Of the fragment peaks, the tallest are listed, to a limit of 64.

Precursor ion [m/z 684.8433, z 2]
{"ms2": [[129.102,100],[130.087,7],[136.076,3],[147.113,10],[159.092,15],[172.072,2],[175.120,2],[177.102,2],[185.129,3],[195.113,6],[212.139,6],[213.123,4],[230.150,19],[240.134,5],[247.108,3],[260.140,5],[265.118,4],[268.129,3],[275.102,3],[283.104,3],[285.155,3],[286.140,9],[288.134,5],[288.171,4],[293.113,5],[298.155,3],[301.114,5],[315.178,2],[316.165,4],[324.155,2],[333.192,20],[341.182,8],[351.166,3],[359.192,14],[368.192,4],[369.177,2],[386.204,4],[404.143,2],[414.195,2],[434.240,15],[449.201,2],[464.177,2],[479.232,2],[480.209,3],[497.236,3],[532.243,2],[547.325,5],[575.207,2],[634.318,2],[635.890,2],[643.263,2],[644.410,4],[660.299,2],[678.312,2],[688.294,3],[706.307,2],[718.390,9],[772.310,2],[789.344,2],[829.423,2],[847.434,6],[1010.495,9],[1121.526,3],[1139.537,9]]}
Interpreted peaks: 147.11 -> y1 +K; 333.19 -> y2 +W; 434.24 -> y3 +T; 547.33 -> y4 +L; 718.39 -> y6 +GN; 847.43 -> y7 +E; 1010.50 -> y8 +Y; 1139.54 -> y9 +E; 634.32 -> y10^2 +K; 230.15 -> b2 +TK; 359.19 -> b3 +E; 129.10 -> y1-18; 130.09 -> y1-17; 316.17 -> y2-17; 829.42 -> y7-18; 497.24 -> y8-17^2; 1121.53 -> y9-18; 212.14 -> b2-18; 213.12 -> b2-17; 341.18 -> b3-18; 172.07 -> internal GN; 260.14 -> internal TW-28; 265.12 -> internal EY-28; 275.10 -> internal EY-18; 283.10 -> internal EGN-18; 285.16 -> internal GNL; 288.13 -> internal TW; 293.11 -> internal EY; 301.11 -> internal EGN; 386.20 -> internal GNLT; 414.20 -> internal EGNL; 464.18 -> internal YEGN; 136.08 -> imm(Y); 159.09 -> imm(W)
First choice: TKEYEGNLTWK (confident)
Modifications: none
Error: -0.1 ppm
Share of listed intensity explained: 78%
Bond coverage: 9 of 10
Neutral mass: 1367.672 Da

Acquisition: Sample conditions: run type: standard. Peptide fragmentation: HCD. Source: synthetic peptides.